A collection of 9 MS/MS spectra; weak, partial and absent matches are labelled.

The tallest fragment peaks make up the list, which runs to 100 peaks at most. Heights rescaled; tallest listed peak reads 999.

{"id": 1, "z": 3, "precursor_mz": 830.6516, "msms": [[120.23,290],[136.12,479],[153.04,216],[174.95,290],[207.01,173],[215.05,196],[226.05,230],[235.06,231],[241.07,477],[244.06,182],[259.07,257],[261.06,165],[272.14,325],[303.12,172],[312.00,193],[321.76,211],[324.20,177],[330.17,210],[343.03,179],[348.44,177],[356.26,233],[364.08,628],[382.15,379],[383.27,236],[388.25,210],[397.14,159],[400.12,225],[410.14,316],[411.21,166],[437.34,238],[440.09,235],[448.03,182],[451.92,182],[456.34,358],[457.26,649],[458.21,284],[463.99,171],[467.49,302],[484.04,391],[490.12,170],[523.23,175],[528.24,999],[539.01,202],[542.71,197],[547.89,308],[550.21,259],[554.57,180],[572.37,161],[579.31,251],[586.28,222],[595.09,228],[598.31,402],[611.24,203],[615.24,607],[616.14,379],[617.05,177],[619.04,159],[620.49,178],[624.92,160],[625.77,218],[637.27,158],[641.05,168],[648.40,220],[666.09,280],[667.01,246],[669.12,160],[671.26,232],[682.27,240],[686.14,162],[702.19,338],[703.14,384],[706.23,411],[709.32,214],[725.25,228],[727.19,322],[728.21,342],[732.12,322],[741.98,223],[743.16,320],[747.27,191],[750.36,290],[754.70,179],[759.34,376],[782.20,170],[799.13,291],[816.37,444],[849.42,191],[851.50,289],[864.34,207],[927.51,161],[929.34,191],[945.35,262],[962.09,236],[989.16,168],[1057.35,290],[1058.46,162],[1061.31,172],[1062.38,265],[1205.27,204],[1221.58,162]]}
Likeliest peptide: FSFLAS(+79.97)DT(+79.97)EEEEENSSAGPGAR
ID confidence: 0.90
Also possible: none close
Fragment ions: 528.24 (y6), 457.26 (y5), 615.24 (y7), 816.37 (y9), 598.31 (y7-NH3), 382.15 (b3), 702.19 (y8), 174.95 (y1), 750.36 (b7-H3PO4), 945.35 (y10), 235.06 (b2), 400.12 (y4), 303.12 (y3)

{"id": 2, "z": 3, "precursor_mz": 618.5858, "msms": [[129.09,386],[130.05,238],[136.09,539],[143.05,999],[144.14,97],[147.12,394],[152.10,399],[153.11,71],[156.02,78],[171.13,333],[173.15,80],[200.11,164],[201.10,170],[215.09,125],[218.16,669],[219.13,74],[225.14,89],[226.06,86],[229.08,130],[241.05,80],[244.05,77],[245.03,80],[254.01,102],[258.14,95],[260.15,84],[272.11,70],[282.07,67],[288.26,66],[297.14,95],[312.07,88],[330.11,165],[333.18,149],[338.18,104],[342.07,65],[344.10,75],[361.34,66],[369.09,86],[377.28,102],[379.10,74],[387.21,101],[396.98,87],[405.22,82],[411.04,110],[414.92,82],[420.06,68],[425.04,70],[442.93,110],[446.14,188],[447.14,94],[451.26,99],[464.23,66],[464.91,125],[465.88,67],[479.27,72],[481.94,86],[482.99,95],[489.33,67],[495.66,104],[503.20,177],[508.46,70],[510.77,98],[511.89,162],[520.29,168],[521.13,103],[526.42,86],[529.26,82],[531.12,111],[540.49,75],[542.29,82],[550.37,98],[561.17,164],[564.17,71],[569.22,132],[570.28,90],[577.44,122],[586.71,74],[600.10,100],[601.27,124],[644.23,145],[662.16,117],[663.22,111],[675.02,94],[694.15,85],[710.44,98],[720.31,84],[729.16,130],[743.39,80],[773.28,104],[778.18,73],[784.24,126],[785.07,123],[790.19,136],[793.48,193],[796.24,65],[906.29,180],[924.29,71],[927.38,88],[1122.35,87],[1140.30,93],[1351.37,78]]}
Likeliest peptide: AVES(+79.97)TDEDHQTDLDAK
ID confidence: 0.75
Also possible: AVEST(+79.97)DEDHQTDLDAK, 0.20
Too few site-determining ions to place the modification firmly.
Fragment ions for the leading candidate: 143.05 (a2), 218.16 (y2), 147.12 (y1), 129.09 (y1-H2O), 171.13 (b2), 793.48 (y14-H3PO4^2), 446.14 (y4), 201.10 (y2-NH3), 200.11 (y2-H2O), 561.17 (y5), 333.18 (y3), 644.23 (y11^2 or y6-H2O), 784.24 (a7), 927.38 (y8 or b8), 369.09 (b4-H3PO4), 586.71 (y10^2), 272.11 (a3), 282.07 (b3-H2O)

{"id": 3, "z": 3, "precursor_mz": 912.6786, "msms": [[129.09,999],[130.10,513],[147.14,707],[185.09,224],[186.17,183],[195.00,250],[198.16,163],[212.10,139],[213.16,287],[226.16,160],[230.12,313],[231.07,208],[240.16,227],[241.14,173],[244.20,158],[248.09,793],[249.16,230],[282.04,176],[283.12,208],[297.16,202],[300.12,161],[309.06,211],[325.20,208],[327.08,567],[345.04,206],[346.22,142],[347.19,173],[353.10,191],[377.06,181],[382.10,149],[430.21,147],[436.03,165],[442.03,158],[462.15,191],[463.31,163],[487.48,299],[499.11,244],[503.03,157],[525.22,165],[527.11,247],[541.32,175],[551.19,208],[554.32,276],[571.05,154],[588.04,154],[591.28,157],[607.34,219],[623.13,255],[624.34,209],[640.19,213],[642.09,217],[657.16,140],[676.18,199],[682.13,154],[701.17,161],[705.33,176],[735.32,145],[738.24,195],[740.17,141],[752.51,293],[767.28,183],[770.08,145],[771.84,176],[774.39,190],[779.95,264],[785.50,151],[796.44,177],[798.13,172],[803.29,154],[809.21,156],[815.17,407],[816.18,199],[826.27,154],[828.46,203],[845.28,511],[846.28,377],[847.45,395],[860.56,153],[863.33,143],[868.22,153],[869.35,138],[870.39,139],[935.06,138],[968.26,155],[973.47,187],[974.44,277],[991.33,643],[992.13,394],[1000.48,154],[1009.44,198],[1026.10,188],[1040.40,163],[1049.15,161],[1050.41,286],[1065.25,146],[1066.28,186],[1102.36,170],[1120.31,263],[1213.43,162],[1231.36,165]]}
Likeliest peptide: ETNVS(+79.97)KEDT(+79.97)DQEEKAS(+79.97)NEDVTK
ID confidence: 0.95
Also possible: none close
Fragment ions: 129.09 (y1-H2O), 248.09 (y2), 147.14 (y1), 327.08 (b3-H2O), 845.28 (y8-H3PO4), 640.19 (b10^2), 345.04 (b3), 462.15 (y4), 774.39 (y7-H3PO4), 973.47 (y9-H3PO4), 705.33 (y6), 347.19 (y3), 591.28 (y5), 935.06 (y15^2)

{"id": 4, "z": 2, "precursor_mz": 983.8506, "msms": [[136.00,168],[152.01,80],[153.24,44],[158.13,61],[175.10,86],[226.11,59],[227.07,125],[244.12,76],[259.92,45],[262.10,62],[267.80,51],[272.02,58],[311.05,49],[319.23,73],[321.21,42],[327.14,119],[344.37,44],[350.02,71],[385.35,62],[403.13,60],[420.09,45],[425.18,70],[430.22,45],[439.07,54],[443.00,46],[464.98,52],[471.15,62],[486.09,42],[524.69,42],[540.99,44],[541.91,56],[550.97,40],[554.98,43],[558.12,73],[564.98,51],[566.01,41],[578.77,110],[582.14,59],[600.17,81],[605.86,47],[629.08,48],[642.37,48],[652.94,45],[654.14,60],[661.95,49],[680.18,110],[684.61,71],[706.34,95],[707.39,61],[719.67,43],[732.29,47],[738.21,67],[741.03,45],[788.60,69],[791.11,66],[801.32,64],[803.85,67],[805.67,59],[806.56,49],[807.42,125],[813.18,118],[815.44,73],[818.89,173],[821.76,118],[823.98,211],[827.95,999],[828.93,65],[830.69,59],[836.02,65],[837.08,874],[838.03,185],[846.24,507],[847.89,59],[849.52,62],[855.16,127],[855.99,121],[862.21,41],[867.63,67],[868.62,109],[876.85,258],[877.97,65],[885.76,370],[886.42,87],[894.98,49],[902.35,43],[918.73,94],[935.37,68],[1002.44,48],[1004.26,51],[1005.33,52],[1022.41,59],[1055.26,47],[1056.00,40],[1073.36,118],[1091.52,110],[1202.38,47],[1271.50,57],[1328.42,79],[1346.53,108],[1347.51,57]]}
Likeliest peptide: SRT(+79.97)GS(+79.97)ES(+79.97)SQTGASATSGR
ID confidence: 0.55
Also possible: SRT(+79.97)GSES(+79.97)S(+79.97)QTGASATSGR, 0.15; SRT(+79.97)GS(+79.97)ESS(+79.97)QTGASATSGR, 0.10; SRTGS(+79.97)ES(+79.97)S(+79.97)QTGASATSGR, 0.10
Too few site-determining ions to place the modification firmly.
Fragment ions for the leading candidate: 807.42 (y9), 227.07 (b2-NH3), 327.14 (b3-H3PO4), 680.18 (b6-H3PO4), 1091.52 (y12-H3PO4), 868.62 (b16^2), 706.34 (y8), 175.10 (y1), 244.12 (b2), 319.23 (y3), 425.18 (b3), 935.37 (y10), 158.13 (y1-NH3), 1022.41 (y11), 226.11 (b2-H2O), 1004.26 (a8), 420.09 (y4)

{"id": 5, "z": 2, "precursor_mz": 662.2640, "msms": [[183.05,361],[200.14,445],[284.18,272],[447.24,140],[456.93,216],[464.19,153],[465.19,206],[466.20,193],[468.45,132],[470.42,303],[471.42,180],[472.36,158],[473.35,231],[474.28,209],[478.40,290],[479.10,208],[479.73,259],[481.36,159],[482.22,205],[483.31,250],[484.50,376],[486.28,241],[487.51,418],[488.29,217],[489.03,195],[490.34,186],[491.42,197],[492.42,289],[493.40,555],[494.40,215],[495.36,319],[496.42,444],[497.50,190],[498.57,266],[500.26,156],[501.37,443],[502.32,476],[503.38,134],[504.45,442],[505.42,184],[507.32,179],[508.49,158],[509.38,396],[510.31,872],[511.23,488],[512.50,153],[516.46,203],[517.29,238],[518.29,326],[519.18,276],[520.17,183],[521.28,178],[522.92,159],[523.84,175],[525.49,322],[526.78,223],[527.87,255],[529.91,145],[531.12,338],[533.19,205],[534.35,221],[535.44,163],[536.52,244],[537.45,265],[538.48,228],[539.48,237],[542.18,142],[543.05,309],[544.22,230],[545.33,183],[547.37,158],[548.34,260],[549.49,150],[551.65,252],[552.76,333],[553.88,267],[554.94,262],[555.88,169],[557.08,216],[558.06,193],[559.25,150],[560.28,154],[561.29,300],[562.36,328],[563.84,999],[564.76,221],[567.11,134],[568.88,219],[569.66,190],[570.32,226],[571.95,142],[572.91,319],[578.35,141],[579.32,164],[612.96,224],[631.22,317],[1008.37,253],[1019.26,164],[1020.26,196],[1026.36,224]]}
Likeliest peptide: AQSGTDSS(+79.97)PEHK
ID confidence: 0.70
Also possible: AQSGTDS(+79.97)SPEHK, 0.25
Too few site-determining ions to place the modification firmly.
Fragment ions for the leading candidate: 510.31 (y4), 200.14 (b2), 183.05 (b2-NH3), 470.42 (y9-H3PO4^2), 284.18 (y2), 1026.36 (y10-H3PO4), 579.32 (y5-H3PO4), 560.28 (b6), 542.18 (b6-H2O)

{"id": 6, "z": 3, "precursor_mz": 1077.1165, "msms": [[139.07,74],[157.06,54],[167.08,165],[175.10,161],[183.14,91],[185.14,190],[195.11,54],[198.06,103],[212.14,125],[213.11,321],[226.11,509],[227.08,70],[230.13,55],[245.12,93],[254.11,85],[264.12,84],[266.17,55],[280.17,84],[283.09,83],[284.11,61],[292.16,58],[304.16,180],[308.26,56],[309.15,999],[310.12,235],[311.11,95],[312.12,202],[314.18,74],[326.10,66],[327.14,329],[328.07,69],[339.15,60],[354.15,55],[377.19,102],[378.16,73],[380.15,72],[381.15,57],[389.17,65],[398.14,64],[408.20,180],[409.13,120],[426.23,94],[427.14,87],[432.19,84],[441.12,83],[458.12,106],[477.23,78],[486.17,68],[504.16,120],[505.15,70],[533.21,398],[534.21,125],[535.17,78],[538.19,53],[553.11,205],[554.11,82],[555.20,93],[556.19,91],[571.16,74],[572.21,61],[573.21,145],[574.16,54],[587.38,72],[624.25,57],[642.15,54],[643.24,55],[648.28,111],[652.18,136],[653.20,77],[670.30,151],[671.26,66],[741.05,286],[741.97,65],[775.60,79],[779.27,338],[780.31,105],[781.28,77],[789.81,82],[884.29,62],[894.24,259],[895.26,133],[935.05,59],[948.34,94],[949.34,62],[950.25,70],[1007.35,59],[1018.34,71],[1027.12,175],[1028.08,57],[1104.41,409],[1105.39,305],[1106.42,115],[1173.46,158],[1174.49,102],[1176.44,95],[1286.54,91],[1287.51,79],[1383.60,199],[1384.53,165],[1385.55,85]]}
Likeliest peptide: DEPQTVPDVPSFGDS(+79.97)PPLS(+79.97)PIDMDTQER
ID confidence: 0.65
Also possible: DEPQTVPDVPS(+79.97)FGDSPPLS(+79.97)PIDMDTQER, 0.30
Too few site-determining ions to place the modification firmly.
Fragment ions for the leading candidate: 1104.41 (y9), 533.21 (y4), 779.27 (y6), 1105.39 (y9+i), 894.24 (y7), 553.11 (b5-H2O or y9^2), 1383.60 (y12-H3PO4), 304.16 (y2), 1384.53 (y11), 175.10 (y1), 1173.46 (y10-H3PO4), 670.30 (b6), 652.18 (b6-H2O), 895.26 (y7+i), 534.21 (y4+i), 504.16 (y8^2), 648.28 (y5), 780.31 (y6+i), 245.12 (b2), 1286.54 (y11-H3PO4), 1385.55 (y11+i), 432.19 (y3), 789.81 (y13^2), 1287.51 (y11-H3PO4+i), 571.16 (b5), 314.18 (a3), 587.38 (y10-H3PO4^2), 671.26 (b6+i), 1007.35 (y8), 157.06 (y1-H2O)

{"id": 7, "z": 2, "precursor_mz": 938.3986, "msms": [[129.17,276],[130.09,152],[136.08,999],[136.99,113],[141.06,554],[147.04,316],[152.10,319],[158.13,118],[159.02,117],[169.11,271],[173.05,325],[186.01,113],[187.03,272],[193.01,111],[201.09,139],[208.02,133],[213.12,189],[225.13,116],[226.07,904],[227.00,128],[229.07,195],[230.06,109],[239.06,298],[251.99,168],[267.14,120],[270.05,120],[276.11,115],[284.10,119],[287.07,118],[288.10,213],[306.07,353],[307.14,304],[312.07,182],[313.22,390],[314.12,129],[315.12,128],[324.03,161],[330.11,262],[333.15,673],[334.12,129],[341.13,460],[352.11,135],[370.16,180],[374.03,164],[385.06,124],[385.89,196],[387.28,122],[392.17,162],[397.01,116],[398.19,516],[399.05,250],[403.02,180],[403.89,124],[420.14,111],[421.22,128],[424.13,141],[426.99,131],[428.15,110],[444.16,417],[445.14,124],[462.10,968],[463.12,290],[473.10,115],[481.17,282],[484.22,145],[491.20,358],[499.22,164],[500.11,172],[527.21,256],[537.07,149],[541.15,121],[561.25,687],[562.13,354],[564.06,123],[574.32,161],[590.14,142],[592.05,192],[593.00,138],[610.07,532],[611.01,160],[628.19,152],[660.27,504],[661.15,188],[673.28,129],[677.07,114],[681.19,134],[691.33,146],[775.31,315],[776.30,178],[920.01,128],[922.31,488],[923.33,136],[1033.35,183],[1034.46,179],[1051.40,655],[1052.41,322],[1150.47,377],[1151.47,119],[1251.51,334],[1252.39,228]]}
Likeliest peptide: S(+79.97)VGDGETVEFDVVEGEK
ID confidence: 0.99
Also possible: none close
Fragment ions: 462.10 (y4), 226.07 (b3-H3PO4), 561.25 (y5), 333.15 (y3), 1051.40 (y9), 398.19 (b5-H3PO4), 660.27 (y6), 922.31 (y8), 341.13 (b4-H3PO4), 444.16 (y4-H2O), 1150.47 (y10), 306.07 (b3-H2O), 1251.51 (y11), 1052.41 (y9+i), 147.04 (y1), 775.31 (y7), 239.06 (a2), 463.12 (y4+i), 169.11 (b2-H3PO4), 527.21 (b6-H3PO4), 1252.39 (y11+i), 661.15 (y6+i), 776.30 (y7+i), 324.03 (b3), 628.19 (b7-H3PO4), 923.33 (y8+i), 267.14 (b2), 1151.47 (y10+i), 276.11 (y2)

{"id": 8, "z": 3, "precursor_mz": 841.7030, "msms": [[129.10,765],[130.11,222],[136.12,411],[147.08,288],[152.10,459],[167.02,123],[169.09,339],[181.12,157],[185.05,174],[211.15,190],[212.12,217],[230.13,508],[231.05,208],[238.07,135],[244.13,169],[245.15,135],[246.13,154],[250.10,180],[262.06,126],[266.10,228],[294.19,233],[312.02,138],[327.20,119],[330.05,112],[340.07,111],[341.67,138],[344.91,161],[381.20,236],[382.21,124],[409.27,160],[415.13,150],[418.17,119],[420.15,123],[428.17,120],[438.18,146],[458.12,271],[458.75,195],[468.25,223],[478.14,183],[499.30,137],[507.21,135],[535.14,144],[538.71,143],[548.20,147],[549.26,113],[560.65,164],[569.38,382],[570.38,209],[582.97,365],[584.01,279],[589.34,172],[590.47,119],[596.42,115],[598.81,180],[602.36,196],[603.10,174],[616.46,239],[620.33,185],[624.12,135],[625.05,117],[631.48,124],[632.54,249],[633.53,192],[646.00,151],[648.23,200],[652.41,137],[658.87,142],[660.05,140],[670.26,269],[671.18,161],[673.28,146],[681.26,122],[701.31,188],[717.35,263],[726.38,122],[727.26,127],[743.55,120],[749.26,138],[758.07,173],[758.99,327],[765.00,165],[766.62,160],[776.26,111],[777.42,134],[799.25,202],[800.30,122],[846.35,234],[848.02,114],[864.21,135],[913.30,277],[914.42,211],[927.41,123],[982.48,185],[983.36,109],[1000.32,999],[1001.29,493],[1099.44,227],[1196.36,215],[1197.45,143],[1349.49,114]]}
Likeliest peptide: EPTKPLES(+79.97)PTS(+79.97)PVSNETTSSFK
ID confidence: 0.70
Also possible: EPTKPLES(+79.97)PT(+79.97)SPVSNETTSSFK, 0.10; EPT(+79.97)KPLES(+79.97)PTSPVSNETTSSFK, 0.05; EPT(+79.97)KPLESPTS(+79.97)PVSNETTSSFK, 0.05
Too few site-determining ions to place the modification firmly.
Fragment ions for the leading candidate: 1000.32 (y9), 129.10 (y1-H2O), 1001.29 (y9+i), 569.38 (y5), 147.08 (y1), 913.30 (y8), 670.26 (y6), 381.20 (y3), 294.19 (y2), 1099.44 (y10), 468.25 (y4), 799.25 (y7), 598.81 (y11^2), 438.18 (b4-H2O), 777.42 (b7-H2O), 927.41 (b16^2), 800.30 (y7+i), 428.17 (a4)

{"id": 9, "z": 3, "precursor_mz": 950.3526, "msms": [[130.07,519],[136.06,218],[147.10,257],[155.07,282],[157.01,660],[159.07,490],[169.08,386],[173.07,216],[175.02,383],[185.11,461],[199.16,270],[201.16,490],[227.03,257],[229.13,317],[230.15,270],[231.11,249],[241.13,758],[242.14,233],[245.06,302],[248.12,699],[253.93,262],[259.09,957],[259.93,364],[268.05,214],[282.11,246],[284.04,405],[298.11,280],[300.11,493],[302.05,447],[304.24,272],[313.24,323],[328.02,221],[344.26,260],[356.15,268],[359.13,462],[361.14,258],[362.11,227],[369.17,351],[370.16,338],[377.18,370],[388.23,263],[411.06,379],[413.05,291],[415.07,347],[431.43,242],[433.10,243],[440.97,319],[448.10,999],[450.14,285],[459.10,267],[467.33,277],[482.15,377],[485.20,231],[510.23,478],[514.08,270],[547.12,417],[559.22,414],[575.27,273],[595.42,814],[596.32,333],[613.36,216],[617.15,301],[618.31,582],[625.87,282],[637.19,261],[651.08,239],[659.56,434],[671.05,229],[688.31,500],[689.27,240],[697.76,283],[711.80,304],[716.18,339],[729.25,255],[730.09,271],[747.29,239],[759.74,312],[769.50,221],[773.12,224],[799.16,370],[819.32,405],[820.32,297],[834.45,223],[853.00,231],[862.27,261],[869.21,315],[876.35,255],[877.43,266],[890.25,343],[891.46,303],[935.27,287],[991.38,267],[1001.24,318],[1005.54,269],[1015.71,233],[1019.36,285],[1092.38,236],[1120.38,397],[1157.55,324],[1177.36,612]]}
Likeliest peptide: ALDIS(+79.97)LS(+79.97)S(+79.97)EEEEEGDEEEAVAETK
ID confidence: 0.99
Also possible: none close
Fragment ions: 448.10 (y4), 248.12 (y2), 157.01 (a2), 1177.36 (y11), 618.31 (y6), 300.11 (b3), 185.11 (b2), 547.12 (y5), 1120.38 (y10), 482.15 (b5-H3PO4), 377.18 (y3), 413.05 (b4), 1005.54 (y9), 147.10 (y1), 876.35 (y8), 729.25 (y7-H2O), 282.11 (b3-H2O), 747.29 (y7)

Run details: The sample analysed here came from Mus musculus. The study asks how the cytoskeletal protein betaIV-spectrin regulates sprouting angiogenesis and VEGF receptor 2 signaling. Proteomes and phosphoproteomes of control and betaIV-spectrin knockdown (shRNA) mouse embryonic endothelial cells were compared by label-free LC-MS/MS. The experiment used Orbitrap Fusion Lumos as its mass spectrometer. Low-resolution MS/MS; allow 0.5 m/z on fragment masses.